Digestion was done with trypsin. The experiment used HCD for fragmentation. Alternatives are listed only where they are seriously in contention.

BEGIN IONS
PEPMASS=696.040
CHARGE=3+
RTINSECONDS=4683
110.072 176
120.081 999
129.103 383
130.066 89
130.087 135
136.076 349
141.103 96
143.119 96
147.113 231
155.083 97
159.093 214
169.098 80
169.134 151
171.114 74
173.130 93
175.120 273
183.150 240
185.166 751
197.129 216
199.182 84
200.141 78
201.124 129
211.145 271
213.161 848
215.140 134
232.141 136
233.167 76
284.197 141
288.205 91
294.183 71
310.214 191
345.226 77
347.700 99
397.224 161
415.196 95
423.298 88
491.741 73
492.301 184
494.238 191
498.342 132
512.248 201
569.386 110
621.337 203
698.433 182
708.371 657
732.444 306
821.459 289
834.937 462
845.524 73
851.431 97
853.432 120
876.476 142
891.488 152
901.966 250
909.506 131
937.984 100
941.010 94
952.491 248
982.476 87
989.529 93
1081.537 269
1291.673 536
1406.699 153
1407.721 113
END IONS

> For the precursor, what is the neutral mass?
The neutral mass is 2085.098 Da, from (m/z − 1.00728) × 3.

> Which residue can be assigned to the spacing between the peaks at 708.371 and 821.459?
For a gap of 113.088, the match is leucine or isoleucine (L/I), with residue mass 113.084.

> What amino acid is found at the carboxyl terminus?
Arginine, i.e. R.

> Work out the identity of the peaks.
* 175.12 = y1 +R
* 232.14 = y2 +G
* 345.23 = y3 +L
* 492.30 = y4 +F
* 621.34 = y5 +E
* 708.37 = y6 +S
* 821.46 = y7 +L
* 952.49 = y8 +M
* 1081.54 = y9 +E
* 1291.67 = y11 +PI
* 1406.70 = y12 +D
* 853.43 = y16++
* 901.97 = y17++ +P
* 213.16 = b2 +VL
* 284.20 = b3 +A
* 185.17 = a2
* 141.10 = internal-AP-CO
* 143.12 = internal-LG-CO
* 155.08 = internal-PG
* 169.10 = internal-AP
* 171.11 = internal-LG
* 173.13 = internal-LS-CO
* 183.15 = internal-PI-CO
* 201.12 = internal-LS
* 211.15 = internal-PI
* 512.25 = internal-PGGGKD
* 120.08 = imm F

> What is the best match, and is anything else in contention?
VLAPGGGKDPIEMLSEFLGR, probability 99%